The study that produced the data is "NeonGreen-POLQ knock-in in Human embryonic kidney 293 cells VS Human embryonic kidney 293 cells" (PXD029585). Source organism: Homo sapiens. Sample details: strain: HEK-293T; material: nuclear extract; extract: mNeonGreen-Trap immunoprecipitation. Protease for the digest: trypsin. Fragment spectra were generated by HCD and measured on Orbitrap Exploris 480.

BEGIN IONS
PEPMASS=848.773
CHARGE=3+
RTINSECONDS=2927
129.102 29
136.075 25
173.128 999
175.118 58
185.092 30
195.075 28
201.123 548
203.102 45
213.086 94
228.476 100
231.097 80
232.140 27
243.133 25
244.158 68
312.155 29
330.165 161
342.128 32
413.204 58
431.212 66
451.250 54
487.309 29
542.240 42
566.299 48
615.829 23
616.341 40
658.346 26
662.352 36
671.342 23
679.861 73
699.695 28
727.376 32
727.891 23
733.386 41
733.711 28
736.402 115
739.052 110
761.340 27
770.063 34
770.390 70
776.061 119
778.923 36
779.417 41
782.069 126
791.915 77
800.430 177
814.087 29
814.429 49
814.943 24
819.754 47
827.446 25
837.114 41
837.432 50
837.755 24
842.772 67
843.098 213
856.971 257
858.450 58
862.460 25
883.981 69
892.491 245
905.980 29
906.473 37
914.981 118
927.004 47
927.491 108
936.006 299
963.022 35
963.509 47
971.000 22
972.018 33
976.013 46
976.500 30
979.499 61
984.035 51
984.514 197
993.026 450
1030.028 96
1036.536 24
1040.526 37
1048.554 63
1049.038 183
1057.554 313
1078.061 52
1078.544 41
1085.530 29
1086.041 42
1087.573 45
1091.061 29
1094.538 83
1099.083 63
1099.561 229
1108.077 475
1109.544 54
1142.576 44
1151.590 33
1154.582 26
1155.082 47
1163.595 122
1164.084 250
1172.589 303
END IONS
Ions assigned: 175.118 [y1 +R], 232.140 [y2 +G], 487.309 [y4 +VR], 244.158 [y4++], 451.250 [y7++ +REE], 566.299 [y9++ +TE], 615.829 [y10++ +V], 679.861 [y11++ +Q], 736.402 [y12++ +L], 800.430 [y13++ +Q], 856.971 [y14++ +L], 892.491 [y15++ +A], 936.006 [y16++ +S], 993.026 [y17++ +N], 1057.554 [y18++ +E], 1108.077 [y19++ +T], 739.052 [y19+++], 1172.589 [y20++ +E], 782.069 [y20+++], 819.754 [y21+++ +L], 201.123 [b2 +SL], 330.165 [b3 +E], 431.212 [b4 +T], 727.376 [y6-H2O], 671.342 [y11-NH3++], 727.891 [y12-NH3++], 791.915 [y13-NH3++], 883.981 [y15-NH3++], 927.004 [y16-H2O++], 927.491 [y16-NH3++], 984.514 [y17-NH3++], 1049.038 [y18-NH3++], 1099.561 [y19-NH3++], 1163.595 [y20-H2O++], 1164.084 [y20-NH3++], 312.155 [b3-H2O], 413.204 [b4-H2O], 542.240 [b5-H2O], 173.128 [a2], 842.772 [precursor-H2O+++], 843.098 [precursor-NH3+++], 203.102 [internal ET-CO], 213.086 [internal ET-H2O], 231.097 [internal ET], 243.133 [internal LE]
Rank 1: SLETENSALQLQVTEREEVRGR
Conf.: 99%
Lower-ranked matches: -
Modifications: none
Calculated mass: 2543.2940 Da
Matched intensity: 75%
Bonds covered: 17 of 21
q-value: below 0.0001
Protein: Lamin-B1 (LMNB1, P20700)
Protein positions: 52-73
Protein's organism: Homo sapiens
Measured neutral mass: 2543.297 Da
Order not shown by the fragments: T14-E15, R16-E18, V19-R20